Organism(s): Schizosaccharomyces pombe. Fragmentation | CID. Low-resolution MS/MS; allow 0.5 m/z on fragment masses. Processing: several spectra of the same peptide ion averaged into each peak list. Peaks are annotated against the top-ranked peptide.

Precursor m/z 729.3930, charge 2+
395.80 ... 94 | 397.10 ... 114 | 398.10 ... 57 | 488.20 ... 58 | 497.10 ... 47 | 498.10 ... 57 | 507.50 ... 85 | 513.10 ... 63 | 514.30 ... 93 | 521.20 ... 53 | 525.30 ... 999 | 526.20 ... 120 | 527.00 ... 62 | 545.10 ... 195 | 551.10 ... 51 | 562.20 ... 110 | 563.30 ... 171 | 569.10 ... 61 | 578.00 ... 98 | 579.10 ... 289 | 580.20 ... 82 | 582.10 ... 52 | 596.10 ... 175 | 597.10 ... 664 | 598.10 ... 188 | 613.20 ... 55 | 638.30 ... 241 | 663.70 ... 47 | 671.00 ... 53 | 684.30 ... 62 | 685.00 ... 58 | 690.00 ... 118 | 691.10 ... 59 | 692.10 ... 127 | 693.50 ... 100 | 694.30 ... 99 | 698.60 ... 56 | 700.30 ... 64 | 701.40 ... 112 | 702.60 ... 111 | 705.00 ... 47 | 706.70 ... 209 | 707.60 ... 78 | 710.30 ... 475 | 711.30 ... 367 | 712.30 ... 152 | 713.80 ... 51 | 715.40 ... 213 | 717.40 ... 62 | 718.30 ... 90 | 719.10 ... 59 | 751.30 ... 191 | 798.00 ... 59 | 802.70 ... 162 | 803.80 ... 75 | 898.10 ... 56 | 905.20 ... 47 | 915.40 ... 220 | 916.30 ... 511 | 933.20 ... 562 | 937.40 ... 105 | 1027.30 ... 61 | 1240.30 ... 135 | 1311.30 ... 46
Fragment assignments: y5 = 525.30; b8 = 933.20; b8-NH3 = 916.30; y6 = 638.30; b8-H2O = 915.40; y7 = 751.30; b11 = 1240.30; y5 isotope = 526.20; b6-NH3 = 690.00; y8 = 937.40; b6-NH3 isotope = 691.10; b5 = 521.20; a8 = 905.20
Ranked matches:
1) YGEGNWLLPPIAK [almost certain]
PTMs: none | Molecular formula: C70H104N16O18 | Calculated monoisotopic mass: 1456.7715 Da | Taxon: Schizosaccharomyces pombe | Stretches of unproven order: Y1-N5, P9-I11, A12-K13